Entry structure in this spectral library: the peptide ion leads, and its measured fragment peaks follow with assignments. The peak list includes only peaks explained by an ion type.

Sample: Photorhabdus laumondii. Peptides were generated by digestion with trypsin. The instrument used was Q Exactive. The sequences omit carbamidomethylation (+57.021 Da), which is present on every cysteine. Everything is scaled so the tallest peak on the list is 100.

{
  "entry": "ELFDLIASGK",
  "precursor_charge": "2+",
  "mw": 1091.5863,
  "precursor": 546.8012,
  "peaks": [[120.0811, 100, "immonium F"], [215.1393, 90, "a2"], [362.2037, 57, "y4"], [86.0971, 56, "immonium L/I"], [850.4668, 46, "y8"], [703.3986, 45, "y7"], [291.1664, 35, "y3"], [475.2879, 33, "y5"], [588.3719, 29, "y6"], [263.1028, 26, "internal FD"], [487.2190, 26, "b4-H2O"], [243.1342, 25, "b2"], [204.1344, 15, "y2"], [102.0555, 13, "a1"], [225.1236, 13, "b2-H2O"], [147.1130, 11, "y1"], [129.1025, 10, "y1-H2O"], [376.1871, 10, "internal LFD"], [372.1916, 9, "b3-H2O"], [84.0451, 8, "immonium E-H2O"], [235.1079, 7, "internal FD-CO"], [344.1939, 7, "y4-H2O"], [342.2029, 4, "internal DLI"], [130.0864, 4, "y1-NH3"], [229.1184, 4, "internal DL"], [84.0815, 4, "immonium K-NH3"], [600.3014, 4, "b5-H2O"], [425.7395, 4, "y8^2"], [201.1232, 3, "internal DL-CO"], [233.1651, 3, "internal LF-CO"], [186.1233, 3, "y2-H2O"], [273.1570, 3, "y3-H2O"], [141.0659, 3, "internal AS-H2O"], [413.2384, 3, "internal DLIA"], [457.2767, 2, "y5-H2O"], [227.1752, 2, "internal LI"], [489.2718, 2, "internal LFDL"], [832.4517, 2, "y8-H2O"], [685.3859, 2, "y7-H2O"], [185.1285, 2, "internal IA"], [199.1809, 2, "internal LI-CO"], [505.2304, 2, "b4"], [713.3850, 2, "b6-H2O"], [159.0766, 2, "internal AS"], [963.5568, 2, "y9"], [261.1606, 2, "internal LF"], [131.0816, 1, "internal AS-CO"]]
}
Confidence: 0.99

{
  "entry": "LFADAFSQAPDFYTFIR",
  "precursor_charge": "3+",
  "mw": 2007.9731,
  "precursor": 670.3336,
  "peaks": [[1058.5322, 100, "y8"], [846.4525, 44, "y6"], [961.4788, 33, "y7"], [699.3840, 30, "y5"], [213.0874, 30, "internal PD"], [233.1652, 29, "a2"], [529.7701, 27, "y8^2"], [536.3203, 25, "y4"], [518.2607, 18, "b5"], [261.1602, 15, "b2"], [1129.5704, 15, "y9"], [175.1193, 13, "y1"], [360.1552, 12, "internal PDF"], [216.0983, 11, "internal SQ"], [665.3287, 11, "b6"], [334.1403, 10, "internal FAD"], [435.2717, 10, "y3"], [405.1771, 10, "internal FADA"], [185.0923, 9, "internal PD-CO"], [258.1089, 8, "internal ADA"], [447.2271, 7, "b4"], [490.2675, 6, "a5"], [332.1977, 6, "b3"], [219.1135, 5, "internal FA"], [198.0878, 5, "internal SQ-H2O"], [288.2037, 5, "y2"], [287.1356, 4, "internal SQA"], [1040.5238, 4, "y8-H2O"], [880.4182, 4, "b8"], [734.3496, 4, "b7-H2O"], [951.4609, 4, "b9"], [187.0715, 4, "internal AD"], [1344.6633, 4, "y11"], [637.3345, 3, "a6"], [862.4138, 3, "b8-H2O"], [284.1248, 3, "internal APD"], [235.1078, 3, "internal FS"], [363.1670, 3, "internal FSQ"], [523.2192, 3, "internal PDFY"], [565.2889, 2, "y9^2"], [200.1038, 2, "internal QA"], [191.1181, 2, "internal FA-CO"], [271.1761, 2, "y2-NH3"], [159.0765, 2, "internal AD-CO"], [1257.6306, 2, "y10"], [943.4605, 2, "y7-H2O"], [520.7651, 2, "y8-H2O^2"], [771.3384, 2, "internal PDFYTF"], [828.4427, 2, "y6-H2O"], [418.2466, 1, "y3-NH3"]]
}
Confidence: 0.99

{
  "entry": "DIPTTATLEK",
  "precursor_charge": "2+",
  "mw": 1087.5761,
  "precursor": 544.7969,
  "peaks": [[201.1237, 100, "a2"], [430.7405, 87, "y8^2"], [860.4736, 43, "y8"], [662.3731, 31, "y6"], [763.4203, 29, "y7"], [171.1131, 16, "internal PT-CO"], [199.1081, 15, "internal PT"], [86.0972, 14, "immonium L/I"], [229.1187, 11, "b2"], [147.1130, 10, "y1"], [561.3273, 7, "y5"], [490.2872, 6, "y4"], [129.1028, 5, "y1-H2O"], [421.7354, 5, "y8-H2O^2"], [276.1559, 5, "y2"], [282.1452, 4, "internal PTT-H2O"], [842.4590, 4, "y8-H2O"], [389.2390, 4, "y3"], [102.0556, 3, "immonium E"], [585.3240, 3, "internal PTTATL"], [472.2386, 3, "internal PTTAT"], [130.0866, 3, "y1-NH3"], [181.0972, 3, "internal PT-H2O"], [84.0816, 2, "immonium K-NH3"], [258.1455, 2, "y2-H2O"], [745.4110, 2, "y7-H2O"], [215.1395, 2, "internal TL"], [300.1560, 2, "internal PTT"], [371.1935, 2, "internal PTTA"], [644.3634, 2, "y6-H2O"], [243.1340, 1, "internal LE"], [84.0451, 1, "immonium E-H2O"], [88.0400, 1, "a1"], [322.6846, 1, "y6-H2O^2"]]
}
Confidence: 0.99